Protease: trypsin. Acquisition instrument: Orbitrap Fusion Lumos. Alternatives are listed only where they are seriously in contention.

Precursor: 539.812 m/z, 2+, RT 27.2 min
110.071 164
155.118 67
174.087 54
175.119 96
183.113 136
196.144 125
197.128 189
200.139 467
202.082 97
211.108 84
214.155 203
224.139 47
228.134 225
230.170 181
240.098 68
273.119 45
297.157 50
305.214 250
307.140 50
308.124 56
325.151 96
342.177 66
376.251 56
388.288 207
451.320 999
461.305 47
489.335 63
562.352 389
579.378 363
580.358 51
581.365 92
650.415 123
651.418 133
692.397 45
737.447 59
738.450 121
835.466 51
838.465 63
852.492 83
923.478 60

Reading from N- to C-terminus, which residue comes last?
It is lysine (K).

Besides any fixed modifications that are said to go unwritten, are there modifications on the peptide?
Yes. To report: a TMTpro tag on K7.

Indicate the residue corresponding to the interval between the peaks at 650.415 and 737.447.
The interval measures 87.032 and matches serine (S), residue mass 87.032.

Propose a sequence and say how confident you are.
- NLNSAQK(tmtpro) | 99%

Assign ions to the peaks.
y1 451.320, y2 579.378, y3 650.415, y4 737.447, b2 228.134, b3 342.177, y2-17 562.352, b2-17 211.108, b3-17 325.151, a2 200.139, int NS-28 174.087, int NS 202.082, int NSA 273.119, cleaved tag 305.214